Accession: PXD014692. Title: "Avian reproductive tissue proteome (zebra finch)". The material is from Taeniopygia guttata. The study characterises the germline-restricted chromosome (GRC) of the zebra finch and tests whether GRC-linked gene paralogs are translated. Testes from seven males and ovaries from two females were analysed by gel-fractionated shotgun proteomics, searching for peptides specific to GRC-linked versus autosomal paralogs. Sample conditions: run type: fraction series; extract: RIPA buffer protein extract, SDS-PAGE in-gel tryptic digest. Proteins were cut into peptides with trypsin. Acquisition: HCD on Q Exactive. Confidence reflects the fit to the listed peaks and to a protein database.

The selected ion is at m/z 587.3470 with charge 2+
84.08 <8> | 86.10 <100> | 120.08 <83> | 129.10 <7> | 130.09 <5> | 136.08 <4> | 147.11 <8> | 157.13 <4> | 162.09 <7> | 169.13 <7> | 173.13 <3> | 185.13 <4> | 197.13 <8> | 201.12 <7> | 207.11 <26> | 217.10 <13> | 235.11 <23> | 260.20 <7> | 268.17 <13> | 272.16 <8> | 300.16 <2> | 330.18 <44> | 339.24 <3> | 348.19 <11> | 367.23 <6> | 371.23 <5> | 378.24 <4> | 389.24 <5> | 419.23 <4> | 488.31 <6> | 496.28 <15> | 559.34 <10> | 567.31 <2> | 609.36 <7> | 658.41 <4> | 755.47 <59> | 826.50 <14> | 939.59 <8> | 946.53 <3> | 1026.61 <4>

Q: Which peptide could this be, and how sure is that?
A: FSLAPVAVELK
Certainty: 0.99
Other contenders: none in contention

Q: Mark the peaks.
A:
m/z 86.10: L/I immonium
m/z 120.08: F immonium
m/z 755.47: y(7)
m/z 330.18: b(3)-H2O
m/z 207.11: a(2)
m/z 235.11: b(2)
m/z 496.28: PVAVE internal
m/z 826.50: y(8)
m/z 268.17: APV internal
m/z 217.10: b(2)-H2O
m/z 348.19: b(3)
m/z 559.34: y(5)
m/z 147.11: y(1)
m/z 272.16: SLA internal
m/z 197.13: PV internal
m/z 84.08: K-NH3 immonium
m/z 939.59: y(9)
m/z 169.13: PV-CO internal
m/z 201.12: SL internal
m/z 260.20: y(2)
m/z 129.10: y(1)-H2O
m/z 609.36: PVAVEL internal
m/z 367.23: PVAV internal
m/z 488.31: y(4)
m/z 389.24: y(3)
m/z 130.09: y(1)-NH3
m/z 371.23: y(3)-H2O
m/z 157.13: LA-CO internal
m/z 185.13: LA internal
m/z 1026.61: y(10)
m/z 658.41: y(6)
m/z 419.23: b(4)
m/z 378.24: y(7)++
m/z 173.13: SL-CO internal
m/z 300.16: AVE internal

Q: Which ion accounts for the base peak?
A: The peak at m/z 86.10 belongs to L/I immonium, i.e. the immonium ion of leucine or isoleucine.

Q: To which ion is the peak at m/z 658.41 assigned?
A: What appears at m/z 658.41 is y(6), namely the last 6 residues (VAVELK), charge 1+.

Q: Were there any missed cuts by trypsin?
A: Missed cleavages: none.

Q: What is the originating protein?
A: Phosphoglycerate kinase (PGK1, A0A674GTA3), residues 76 to 86.